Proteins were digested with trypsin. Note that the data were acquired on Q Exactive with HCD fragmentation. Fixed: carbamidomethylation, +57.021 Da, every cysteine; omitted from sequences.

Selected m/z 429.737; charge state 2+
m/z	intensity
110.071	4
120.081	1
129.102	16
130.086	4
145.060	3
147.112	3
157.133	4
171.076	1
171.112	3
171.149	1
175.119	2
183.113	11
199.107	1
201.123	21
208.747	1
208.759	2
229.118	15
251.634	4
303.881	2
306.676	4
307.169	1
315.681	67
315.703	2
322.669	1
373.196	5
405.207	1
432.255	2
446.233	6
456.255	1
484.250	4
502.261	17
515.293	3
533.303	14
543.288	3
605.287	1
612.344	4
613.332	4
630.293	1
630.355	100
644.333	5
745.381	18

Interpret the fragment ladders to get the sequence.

Charge 2+ and m/z 429.737 put the neutral mass of the precursor at 857.459 Da.

The y series goes from the C-terminus, and its starting value is water plus a proton (19.018):
y1 147.112: +128.094 = K
y3 432.255: +285.143 = a gap that fits E + R, or V + W (order open)
y4 533.303: +101.048 = T
y5 630.355: +97.052 = P
y6 745.381: +115.026 = D
Last y -> MH+ (whole peptide): 113.09 = L/I

Together the steps give LDPT[285.143]K, with each open stretch written as its mass. L is written for L/I.

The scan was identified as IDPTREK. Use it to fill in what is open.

RE accounts for the 285.143 gap (calc. 285.144).
Whole peptide: calculated 857.461 Da, measured 857.459.

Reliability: highly likely
Peak identities: 129.102 = y(1)-H2O; 130.086 = y(1)-NH3; 147.112 = y(1); 171.112 = internal PT-CO; 199.107 = internal PT; 201.123 = a(2); 229.118 = b(2); 306.676 = y(5)-H2O++; 307.169 = y(5)-NH3++; 315.681 = y(5)++; 373.196 = y(6)++; 432.255 = y(3); 484.250 = internal PTRE; 515.293 = y(4)-H2O; 533.303 = y(4); 612.344 = y(5)-H2O; 613.332 = y(5)-NH3; 630.355 = y(5); 745.381 = y(6)